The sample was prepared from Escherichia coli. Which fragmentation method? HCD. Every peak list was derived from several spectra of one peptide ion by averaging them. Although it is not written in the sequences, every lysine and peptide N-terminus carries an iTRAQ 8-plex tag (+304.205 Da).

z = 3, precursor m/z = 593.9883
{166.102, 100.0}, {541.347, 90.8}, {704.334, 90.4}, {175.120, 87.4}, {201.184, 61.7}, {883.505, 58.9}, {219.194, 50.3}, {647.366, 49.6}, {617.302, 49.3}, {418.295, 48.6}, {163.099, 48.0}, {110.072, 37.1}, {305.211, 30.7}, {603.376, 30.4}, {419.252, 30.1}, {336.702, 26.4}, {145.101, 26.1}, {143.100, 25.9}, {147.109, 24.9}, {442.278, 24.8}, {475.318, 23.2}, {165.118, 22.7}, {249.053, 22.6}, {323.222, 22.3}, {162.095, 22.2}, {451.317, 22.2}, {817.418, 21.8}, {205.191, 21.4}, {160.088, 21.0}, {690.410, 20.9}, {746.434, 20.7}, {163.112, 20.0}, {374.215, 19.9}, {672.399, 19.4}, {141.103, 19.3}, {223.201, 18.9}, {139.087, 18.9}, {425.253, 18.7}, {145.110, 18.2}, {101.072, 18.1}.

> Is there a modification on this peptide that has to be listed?
No.

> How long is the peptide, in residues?
It has 15 residues.

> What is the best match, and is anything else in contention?
1. LGQSATTLSGGEAQR, 99%

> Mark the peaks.
y1 = 175.12; y3 = 374.22; y6 = 617.30; y7 = 704.33; y8 = 817.42; b1 = 418.30; b2 = 475.32; b3 = 603.38; b4 = 690.41; b4-H2O = 672.40; imm. Q = 101.07; whole tag = 305.21

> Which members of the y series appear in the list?
y1, y3, y6, y7 and y8.

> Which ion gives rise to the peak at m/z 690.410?
m/z 690.410, ion b4, the first 4 residues (LGQS), charge 1+.

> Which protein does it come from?
UvrABC system protein A (uvrA, P0A698), residues 823 to 837.